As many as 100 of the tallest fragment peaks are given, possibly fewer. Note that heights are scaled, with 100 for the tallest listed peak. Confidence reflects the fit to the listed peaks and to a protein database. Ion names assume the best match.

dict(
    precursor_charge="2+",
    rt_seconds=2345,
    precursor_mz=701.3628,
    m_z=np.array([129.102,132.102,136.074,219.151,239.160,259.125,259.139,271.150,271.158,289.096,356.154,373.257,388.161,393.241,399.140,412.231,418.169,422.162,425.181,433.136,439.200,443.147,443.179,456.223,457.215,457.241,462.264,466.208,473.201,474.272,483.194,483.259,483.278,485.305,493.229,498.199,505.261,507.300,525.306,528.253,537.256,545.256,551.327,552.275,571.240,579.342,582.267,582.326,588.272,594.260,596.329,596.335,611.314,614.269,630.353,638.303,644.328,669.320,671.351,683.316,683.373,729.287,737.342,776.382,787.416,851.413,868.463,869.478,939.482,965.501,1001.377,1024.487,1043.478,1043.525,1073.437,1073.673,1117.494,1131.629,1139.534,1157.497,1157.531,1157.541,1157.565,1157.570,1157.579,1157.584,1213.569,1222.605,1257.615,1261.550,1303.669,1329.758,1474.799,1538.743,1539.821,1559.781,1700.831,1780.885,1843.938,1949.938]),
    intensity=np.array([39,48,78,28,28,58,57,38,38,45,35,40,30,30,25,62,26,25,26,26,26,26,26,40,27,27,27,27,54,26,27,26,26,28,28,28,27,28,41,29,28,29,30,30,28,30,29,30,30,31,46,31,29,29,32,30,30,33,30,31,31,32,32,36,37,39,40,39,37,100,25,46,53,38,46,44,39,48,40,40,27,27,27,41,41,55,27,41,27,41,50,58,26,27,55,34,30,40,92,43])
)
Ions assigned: 132.102 (y1); 525.306 (b5); 596.335 (b6); 683.373 (b7); 869.478 (b8); 1043.478 (b10); 1157.541 (b11); 507.300 (b5-H2O); 1139.534 (b11-H2O)
Candidate: LPVSQASWACNLI
Conf.: 90%
Other candidates: none close
Modified residues: none | Calculated mass: 1400.7122 Da | Intensity explained: 9% | Backbone bonds with an ion: 7 of 12 | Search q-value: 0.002 | Protein's organism: Homo sapiens | Observed mass: 1400.711 Da

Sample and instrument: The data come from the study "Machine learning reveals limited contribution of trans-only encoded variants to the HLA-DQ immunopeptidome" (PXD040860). organism=Homo sapiens. Recorded for this sample: run type: fraction series; strain: IHW09004; material: HLA-homozygous B lymphoblastoid cells; medium: RPMI with 15% fetal bovine serum and sodium pyruvate; extract: HLA-DQ-bound peptides (SPVL3 antibody affinity eluate); fraction: RP-HPLC fraction 26. Prep note: protease digestion skipped. Instrument used: TripleTOF 5600.